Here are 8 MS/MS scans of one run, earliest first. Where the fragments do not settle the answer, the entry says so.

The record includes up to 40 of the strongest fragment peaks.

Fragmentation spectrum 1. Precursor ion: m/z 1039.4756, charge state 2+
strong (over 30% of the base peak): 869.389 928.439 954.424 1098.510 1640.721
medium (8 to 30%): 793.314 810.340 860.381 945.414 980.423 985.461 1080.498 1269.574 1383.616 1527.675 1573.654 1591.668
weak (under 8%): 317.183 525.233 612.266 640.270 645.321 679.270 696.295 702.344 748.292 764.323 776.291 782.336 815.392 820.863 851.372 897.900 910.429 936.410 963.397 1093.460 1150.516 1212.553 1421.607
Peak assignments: 1098.510: y12 | 954.424: y21²⁺ | 869.389: y19²⁺ | 1640.721: y18 | 928.439: y10 | 945.414: y21-H2O²⁺ | 860.381: y19-H2O²⁺ | 1269.574: y14 | 985.461: y11 | 1080.498: y12-H2O | 1383.616: y15 | 1527.675: y17 | 317.183: y3 | 815.392: y9 | 910.429: y10-H2O | 1212.553: y13 | 645.321: y7 | 820.863: y18²⁺ | 702.344: y8 | 897.900: y20²⁺ | 1150.516: b13 | 525.233: internal P[Oxidation]GPP[Oxidation]GS
Likeliest peptide: GLP[Oxidation]GPP[Oxidation]GSNGNP[Oxidation]GP[Oxidation]P[Oxidation]GPSGSP[Oxidation]GK
Match confidence: 75%
Could also be: another sequence or form (25%)

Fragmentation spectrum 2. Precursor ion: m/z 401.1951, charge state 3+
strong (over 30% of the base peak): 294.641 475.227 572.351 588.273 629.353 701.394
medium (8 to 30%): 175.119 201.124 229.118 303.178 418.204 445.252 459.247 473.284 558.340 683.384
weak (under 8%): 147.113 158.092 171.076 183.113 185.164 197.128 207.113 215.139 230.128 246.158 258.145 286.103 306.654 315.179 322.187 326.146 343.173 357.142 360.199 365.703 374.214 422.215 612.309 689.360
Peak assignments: 629.353: y6 | 175.119: y1 | 612.309: y6-NH3 | 365.703: y7²⁺ | 158.092: y1-NH3 | 306.654: y6-NH3²⁺ | 315.179: y6²⁺
Likeliest peptide: GMPGQTGPKGDR at M+1
Match confidence: 45%
Could also be: GMPGQ[Deamidated]TGPKGDR (15%); another sequence or form (40%)
Deamidation and a 13C precursor both add about 1 Da.

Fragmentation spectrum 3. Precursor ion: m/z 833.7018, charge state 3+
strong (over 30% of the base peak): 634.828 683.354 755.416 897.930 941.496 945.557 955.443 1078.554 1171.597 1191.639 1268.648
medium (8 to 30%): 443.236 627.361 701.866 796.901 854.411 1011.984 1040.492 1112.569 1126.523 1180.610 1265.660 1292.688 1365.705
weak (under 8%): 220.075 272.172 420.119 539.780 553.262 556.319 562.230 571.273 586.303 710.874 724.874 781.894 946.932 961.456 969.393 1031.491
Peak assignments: 1078.554: y9 | 941.496: y8 | 955.443: y17²⁺ | 897.930: y16²⁺ | 1191.639: y10 | 755.416: y7 | 1040.492: y19²⁺ | 796.901: y14²⁺ | 1292.688: y11 | 627.361: y6 | 1126.523: y21²⁺ | 854.411: y15²⁺ | 701.866: y12-H2O²⁺ | 443.236: y4 | 1011.984: y18²⁺ | 1031.491: y19-H2O²⁺ | 539.780: y9²⁺ | 946.932: y17-NH3²⁺ | 556.319: y5 | 710.874: y12²⁺ | 420.119: b4 | 220.075: a2 | 272.172: y2
Likeliest peptide: C[Carbamidomethyl]SGDGLDSDGN[Deamidated]QTLHWQAIGNPR
Match confidence: 85%
Could also be: C[Carbamidomethyl]SGDGLDSDGNQ[Deamidated]TLHWQAIGNPR (10%)
Positional isomers that this scan does not fully resolve.
Error: -1.8 ppm
Intensity explained: 65%
Backbone bonds with an ion: 17 of 22
Organism: Homo sapiens

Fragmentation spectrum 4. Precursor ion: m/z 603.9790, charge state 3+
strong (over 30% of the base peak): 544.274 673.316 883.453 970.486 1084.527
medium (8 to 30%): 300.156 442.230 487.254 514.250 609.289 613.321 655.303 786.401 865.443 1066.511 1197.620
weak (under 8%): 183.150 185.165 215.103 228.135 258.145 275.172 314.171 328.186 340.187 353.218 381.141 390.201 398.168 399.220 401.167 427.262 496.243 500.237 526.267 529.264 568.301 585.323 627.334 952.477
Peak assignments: 883.453: y8 | 544.274: y5 | 673.316: y6 | 1084.527: y10 | 970.486: y9 | 786.401: y7 | 1066.511: y10-H2O | 655.303: y6-H2O | 609.289: internal PLEGPD | 1197.620: y11 | 613.321: b6 | 514.250: b5 | 487.254: y4 | 865.443: y8-H2O | 300.156: b3 | 442.230: y8²⁺ | 952.477: y9-H2O | 275.172: y2 | 328.186: internal DIV | 258.145: y2-NH3 | 314.171: internal VDV | 215.103: internal VD | 340.187: internal PLE | 399.220: b4 | 398.168: internal GPDQ | 526.267: y5-H2O | 228.135: internal LN | 496.243: b5-H2O | 585.323: a6 | 427.262: internal IVDV | 390.201: y3
Likeliest peptide: ADIVDVLNSPLEGPDQK
Match confidence: 99%
Could also be: none found
Error: -0.2 ppm
Intensity explained: 96%
Backbone bonds with an ion: 13 of 16

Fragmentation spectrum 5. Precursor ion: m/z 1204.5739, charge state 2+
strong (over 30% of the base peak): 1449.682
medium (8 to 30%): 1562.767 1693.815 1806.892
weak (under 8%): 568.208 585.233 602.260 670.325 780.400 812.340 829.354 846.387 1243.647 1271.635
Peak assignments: 1449.682: y13 | 1693.815: y15 | 1562.767: y14 | 1806.892: y16 | 829.354: b7-NH3 | 602.260: b5 | 585.233: b5-NH3 | 846.387: b7
Likeliest peptide: LENNMLMLPSVRPQDAGTYVC[Carbamidomethyl]
Match confidence: 60%
Could also be: another sequence or form (40%)

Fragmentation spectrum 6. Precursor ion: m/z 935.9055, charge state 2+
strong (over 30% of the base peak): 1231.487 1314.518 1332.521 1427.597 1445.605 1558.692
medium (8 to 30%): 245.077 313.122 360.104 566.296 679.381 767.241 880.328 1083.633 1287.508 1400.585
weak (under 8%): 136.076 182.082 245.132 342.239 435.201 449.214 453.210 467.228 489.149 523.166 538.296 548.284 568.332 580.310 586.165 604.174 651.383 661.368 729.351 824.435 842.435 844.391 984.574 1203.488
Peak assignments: 1332.521: b11 | 1427.597: b12-H2O | 1314.518: b11-H2O | 1445.605: b12 | 1558.692: b13 | 1231.487: b10 | 767.241: b6 | 313.122: y2 | 360.104: b3 | 880.328: b7 | 245.077: b2 | 1203.488: a10 | 604.174: b5 | 182.082: y1 | 586.165: b5-H2O | 467.228: internal DHTI | 453.210: internal VDHT | 489.149: b4 | 136.076: immonium Y | 245.132: internal IM | 523.166: internal DEDY
Likeliest peptide: DEDEDYIVDHTIIMY
Match confidence: 98%
Could also be: none found
Error: -0.8 ppm
Intensity explained: 78%
Backbone bonds with an ion: 11 of 14
Organism: Homo sapiens

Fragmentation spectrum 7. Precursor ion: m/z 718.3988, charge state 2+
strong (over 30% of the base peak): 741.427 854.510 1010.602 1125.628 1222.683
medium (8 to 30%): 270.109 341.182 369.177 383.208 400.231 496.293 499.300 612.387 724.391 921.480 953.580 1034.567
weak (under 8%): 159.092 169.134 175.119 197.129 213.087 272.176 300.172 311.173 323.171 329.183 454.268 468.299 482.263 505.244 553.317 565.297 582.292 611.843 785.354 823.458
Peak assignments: 1222.683: y11 | 1034.567: y9-H2O | 611.843: y11²⁺ | 468.299: y4 | 272.176: y2 | 175.119: y1
Likeliest peptide: VNGIDLLENVPPR
Match confidence: 65%
Could also be: another sequence or form (35%)

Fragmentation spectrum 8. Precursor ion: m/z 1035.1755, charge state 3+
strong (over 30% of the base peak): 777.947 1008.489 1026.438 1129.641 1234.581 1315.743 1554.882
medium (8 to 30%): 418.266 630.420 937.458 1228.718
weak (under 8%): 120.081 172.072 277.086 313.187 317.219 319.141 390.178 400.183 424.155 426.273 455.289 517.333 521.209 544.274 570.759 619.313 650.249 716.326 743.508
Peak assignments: 1008.489: b9 | 1129.641: y10 | 1315.743: y12 | 1234.581: b11 | 1228.718: y11 | 937.458: b8 | 418.266: y4 | 630.420: y6 | 743.508: y7 | 517.333: y5 | 650.249: internal PEFM[Oxidation]E | 319.141: b2 | 619.313: internal PIHAEA | 544.274: b10-H2O²⁺ | 390.178: b3 | 424.155: internal EFM[Oxidation] | 521.209: internal PEFM[Oxidation] | 172.072: b1 | 120.081: immonium F | 317.219: y3 | 277.086: internal M[Oxidation]E | 455.289: internal EILV
Likeliest peptide: [Carbamyl]-QFAPIHAEAPEFM[Oxidation]EMSVEQEILVTGIK
Match confidence: 65%
Could also be: [Carbamyl]-QFAPIHAEAPEFMEM[Oxidation]SVEQEILVTGIK (20%); another sequence or form (15%)
Positional isomers that this scan does not fully resolve.
Organism: Homo sapiens

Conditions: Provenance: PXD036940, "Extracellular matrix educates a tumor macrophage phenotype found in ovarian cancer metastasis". The material is from Homo sapiens. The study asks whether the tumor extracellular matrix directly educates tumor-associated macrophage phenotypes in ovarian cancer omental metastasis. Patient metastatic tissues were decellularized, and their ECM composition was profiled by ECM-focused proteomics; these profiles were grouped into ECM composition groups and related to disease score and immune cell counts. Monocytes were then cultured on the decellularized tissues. The protease here was trypsin. MS/MS acquired on Q Exactive.